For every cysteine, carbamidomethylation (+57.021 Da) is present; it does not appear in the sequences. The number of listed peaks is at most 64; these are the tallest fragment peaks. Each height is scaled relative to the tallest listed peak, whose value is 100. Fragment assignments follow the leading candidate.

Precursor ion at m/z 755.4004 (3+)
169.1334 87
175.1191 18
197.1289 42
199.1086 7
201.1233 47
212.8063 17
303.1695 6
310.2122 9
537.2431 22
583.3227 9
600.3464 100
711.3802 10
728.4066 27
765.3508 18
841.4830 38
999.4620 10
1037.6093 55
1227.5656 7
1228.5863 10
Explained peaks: 169.1334: internal-PV-CO; 175.1191: y1; 197.1289: internal-PV; 199.1086: internal-PT; 201.1233: a2; 310.2122: internal-PVL; 537.2431: internal-PTNHS; 583.3227: y5-NH3; 600.3464: y5; 711.3802: y6-NH3; 728.4066: y6; 765.3508: b7; 841.4830: y7; 1037.6093: y9; 1227.5656: b11
Candidate peptides: {"DIPTNHSPFFAPVLQPTLNR": "90%"}
Cleavages seen: 6 of 19; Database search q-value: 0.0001; Measured neutral mass: 2263.179 Da

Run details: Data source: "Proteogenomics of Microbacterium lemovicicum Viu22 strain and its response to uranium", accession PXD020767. The sample comes from Microbacterium sp. LEw-1055. Sample details: strain: Viu22. The protein sample was treated with trypsin for digestion. Which instrument? Q Exactive HF.